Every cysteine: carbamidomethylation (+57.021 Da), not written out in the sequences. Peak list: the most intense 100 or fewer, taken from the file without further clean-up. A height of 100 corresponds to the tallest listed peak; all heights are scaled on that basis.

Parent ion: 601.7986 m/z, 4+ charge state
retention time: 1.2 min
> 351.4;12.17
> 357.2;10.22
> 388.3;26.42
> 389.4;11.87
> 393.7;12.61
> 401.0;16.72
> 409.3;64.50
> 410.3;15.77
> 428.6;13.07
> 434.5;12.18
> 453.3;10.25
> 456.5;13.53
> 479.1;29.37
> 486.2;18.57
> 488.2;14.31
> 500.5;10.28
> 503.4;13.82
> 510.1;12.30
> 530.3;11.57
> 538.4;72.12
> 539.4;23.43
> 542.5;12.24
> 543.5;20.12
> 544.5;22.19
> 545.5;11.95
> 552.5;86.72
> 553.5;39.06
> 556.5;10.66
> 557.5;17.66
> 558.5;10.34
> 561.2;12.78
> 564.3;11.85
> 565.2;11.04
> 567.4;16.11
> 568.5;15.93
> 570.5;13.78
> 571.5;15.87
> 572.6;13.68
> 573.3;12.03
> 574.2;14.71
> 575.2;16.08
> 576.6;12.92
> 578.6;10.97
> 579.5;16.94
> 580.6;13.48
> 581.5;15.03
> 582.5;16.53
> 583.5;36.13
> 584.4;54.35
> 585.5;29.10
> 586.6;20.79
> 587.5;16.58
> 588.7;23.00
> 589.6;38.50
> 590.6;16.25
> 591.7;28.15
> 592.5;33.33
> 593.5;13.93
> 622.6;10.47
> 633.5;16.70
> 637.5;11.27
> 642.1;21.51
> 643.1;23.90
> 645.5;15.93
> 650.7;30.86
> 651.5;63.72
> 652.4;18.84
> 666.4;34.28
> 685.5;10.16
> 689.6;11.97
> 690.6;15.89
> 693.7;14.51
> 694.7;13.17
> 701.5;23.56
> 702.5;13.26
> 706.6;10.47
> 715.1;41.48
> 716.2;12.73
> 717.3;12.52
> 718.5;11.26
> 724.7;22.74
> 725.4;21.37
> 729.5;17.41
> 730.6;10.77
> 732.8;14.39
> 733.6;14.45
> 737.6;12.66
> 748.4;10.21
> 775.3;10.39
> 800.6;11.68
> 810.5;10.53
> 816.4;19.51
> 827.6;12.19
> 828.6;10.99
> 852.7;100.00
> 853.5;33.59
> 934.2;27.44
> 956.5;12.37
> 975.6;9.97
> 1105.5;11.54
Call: VKPQVYAGLFPVSSDDYESFR (99%)
Modified residues: none
Formula: C111H162N26O34
Theoretical neutral mass: 2403.1747 Da
Matched intensity: 29%
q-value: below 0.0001
Neutral mass: 2403.165 Da
Order taken from the database: V1-Q4, V5-L9, P11-V12, S19-R21
Peak assignments:
mz,ion
409.3,y_3 +SFR
538.4,y_4 +E
701.5,y_5 +Y
816.4,y_6 +D
1105.5,y_9 +SSD
651.5,y_11++ +PV
453.3,b_4
956.5,b_9
650.7,b_12++ +FPV
737.6,b_14++ +SS
852.7,b_16++ +DD
934.2,b_17++ +Y
552.5,b_5 or b_10++
410.3,y_3 isotope
539.4,y_4 isotope
702.5,y_5 isotope

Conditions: The sample was digested using trypsin. Acquired on LTQ Orbitrap Velos. The fragment scans are low resolution (about ±0.5 m/z).